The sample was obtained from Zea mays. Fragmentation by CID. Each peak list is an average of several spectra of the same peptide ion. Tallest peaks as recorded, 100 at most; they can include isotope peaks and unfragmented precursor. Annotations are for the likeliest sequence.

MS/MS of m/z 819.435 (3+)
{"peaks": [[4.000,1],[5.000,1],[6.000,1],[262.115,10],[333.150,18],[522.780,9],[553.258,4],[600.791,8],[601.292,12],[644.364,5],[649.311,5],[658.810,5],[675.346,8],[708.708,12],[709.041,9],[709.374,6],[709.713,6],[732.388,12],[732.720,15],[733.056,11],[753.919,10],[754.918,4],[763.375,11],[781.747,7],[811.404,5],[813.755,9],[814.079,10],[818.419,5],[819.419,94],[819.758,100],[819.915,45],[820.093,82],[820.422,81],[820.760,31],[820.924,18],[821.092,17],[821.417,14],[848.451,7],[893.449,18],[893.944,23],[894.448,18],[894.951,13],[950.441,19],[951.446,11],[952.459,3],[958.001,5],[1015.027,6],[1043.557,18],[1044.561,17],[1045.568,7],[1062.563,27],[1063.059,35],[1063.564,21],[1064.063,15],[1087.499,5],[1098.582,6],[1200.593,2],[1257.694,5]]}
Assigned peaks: 675.346 (y5), 950.441 (y8 +MGS), 1087.499 (y9 +H), 1200.593 (y10 +L), 600.791 (y10++), 893.449 (y15++), 1062.563 (y18++ +PLK), 708.708 (y18+++), 732.388 (y19+++ +A), 262.115 (b2 +NF), 333.150 (b3 +A), 753.919 (b13++), 649.311 (y11-H2O++), 813.755 (p-NH3+++), 819.419 (p+++), 709.041 (y18+++ 13C), 709.374 (y18+++ 13C2), 709.713 (y18+++ 13C3), 732.720 (y19+++ 13C), 733.056 (y19+++ 13C2), 814.079 (p-NH3+++ 13C), 819.758 (p+++ 13C), 820.093 (p+++ 13C2), 820.422 (p+++ 13C3), 893.944 (y15++ 13C), 894.448 (y15++ 13C2), 894.951 (y15++ 13C3), 951.446 (y8 13C), 952.459 (y8 13C2), 1063.059 (y18++ 13C), 1063.564 (y18++ 13C2), 1064.063 (y18++ 13C3)
Leading candidate: NFAPLKPLFLDLHMGSHSYLR (prob. 0.90)
Calculated monoisotopic mass: 2455.2835 Da | Cleavages seen: 7 of 20 | Residues whose order the peaks leave open: N1-F2, P4-K6, P7-D11, M14-S16, H17-R21